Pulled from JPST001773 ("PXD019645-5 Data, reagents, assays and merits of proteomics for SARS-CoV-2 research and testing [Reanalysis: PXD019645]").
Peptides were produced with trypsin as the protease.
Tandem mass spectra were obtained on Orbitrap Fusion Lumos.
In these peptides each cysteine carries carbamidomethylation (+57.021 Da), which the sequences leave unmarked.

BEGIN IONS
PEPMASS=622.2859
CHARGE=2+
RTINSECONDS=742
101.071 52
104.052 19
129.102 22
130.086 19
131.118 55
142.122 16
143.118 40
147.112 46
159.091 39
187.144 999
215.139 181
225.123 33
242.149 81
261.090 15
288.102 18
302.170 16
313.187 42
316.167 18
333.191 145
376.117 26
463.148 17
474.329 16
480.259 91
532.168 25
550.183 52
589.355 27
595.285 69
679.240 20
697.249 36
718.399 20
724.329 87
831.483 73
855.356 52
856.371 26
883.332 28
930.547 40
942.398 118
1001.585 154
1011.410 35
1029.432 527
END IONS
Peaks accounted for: 147.11 (y1), 333.19 (y2), 480.26 (y3), 595.29 (y4), 724.33 (y5), 942.40 (y7), 1029.43 (y8), 215.14 (b2), 302.17 (b3), 129.10 (y1-H2O), 130.09 (y1-NH3), 316.17 (y2-NH3), 187.14 (a2), 261.09 (ME internal), 376.12 (MED internal), 463.15 (SMED internal), 104.05 (Imm-M), 159.09 (Imm-W)
Interpretation: TLSSMEDFWK (0.99)
Formula: C56H82N12O18S | Mass error: -1.5 ppm | Matched intensity: 72% | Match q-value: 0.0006 | Observed mass: 1242.557 Da | Order not fixed by the main ion series: T1-L2, S4-M5